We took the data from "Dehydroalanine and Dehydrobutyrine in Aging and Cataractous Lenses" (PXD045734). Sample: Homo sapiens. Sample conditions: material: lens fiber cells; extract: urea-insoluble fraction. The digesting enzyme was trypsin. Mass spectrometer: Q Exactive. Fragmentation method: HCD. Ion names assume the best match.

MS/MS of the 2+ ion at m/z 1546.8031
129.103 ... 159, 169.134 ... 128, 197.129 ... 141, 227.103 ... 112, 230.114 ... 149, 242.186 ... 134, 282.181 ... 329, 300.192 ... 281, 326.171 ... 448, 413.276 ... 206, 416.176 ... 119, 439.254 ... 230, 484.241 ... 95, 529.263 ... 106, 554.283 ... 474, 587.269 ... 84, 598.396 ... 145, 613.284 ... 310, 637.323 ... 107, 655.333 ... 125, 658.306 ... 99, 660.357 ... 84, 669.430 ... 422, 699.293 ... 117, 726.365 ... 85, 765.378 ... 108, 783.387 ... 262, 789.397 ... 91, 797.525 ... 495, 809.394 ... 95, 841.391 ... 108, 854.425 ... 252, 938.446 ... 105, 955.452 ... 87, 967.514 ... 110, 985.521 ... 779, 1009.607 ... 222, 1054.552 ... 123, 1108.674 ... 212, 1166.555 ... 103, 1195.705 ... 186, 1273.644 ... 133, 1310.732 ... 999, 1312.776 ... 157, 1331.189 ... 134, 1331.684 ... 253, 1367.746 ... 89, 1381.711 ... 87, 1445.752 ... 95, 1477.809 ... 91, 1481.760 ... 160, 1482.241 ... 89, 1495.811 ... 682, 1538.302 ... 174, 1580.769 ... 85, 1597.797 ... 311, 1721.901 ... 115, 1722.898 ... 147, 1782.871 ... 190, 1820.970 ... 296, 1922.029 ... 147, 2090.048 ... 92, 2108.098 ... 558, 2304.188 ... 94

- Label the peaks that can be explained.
  internal PV-CO (169.134) | internal PV (197.129) | internal PE (227.103) | internal TQ (230.114) | internal LK (242.186) | b3-H2O (282.181) | b3 (300.192) | internal PEV (326.171) | b4 (413.276) | internal N[+0.9840]TQA (416.176) | internal PVEL (439.254) | internal PEVTG (484.241) | y5-H2O (529.263) | internal PVELN[+0.9840] (554.283) | b6 (598.396) | internal PEVTGE (613.284) | internal PVELN[+0.9840]T (655.333) | y6 (660.357) | b7 (669.430) | y7 (789.397) | b8 (797.525) | y9-H2O (967.514) | y9 (985.521) | b10 (1009.607) | b21(2+) (1054.552) | b11 (1108.674) | b12 (1195.705) | b13 (1310.732) | b26(2+) (1331.189) | b26(2+) iso1 (1331.684) | b14 (1367.746) | b27(2+) (1381.711) | b28(2+) (1445.752) | b15-H2O (1477.809) | y29-NH3(2+) (1481.760) | b15 (1495.811) | precursor-NH3(2+) (1538.302) | y15-NH3 (1580.769) | y15 (1597.797) | b17 (1721.901) | b17 iso1 (1722.898) | y17 (1782.871) | b18 (1820.970) | b19 (1922.029) | b21 (2108.098) | b23 (2304.188)

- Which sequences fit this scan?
  LSVLKGAKPDVSN[+0.9840]GQPEVTGEPVELN[+0.9840]TQAL
Confidence: 0.99
Close rivals: n/a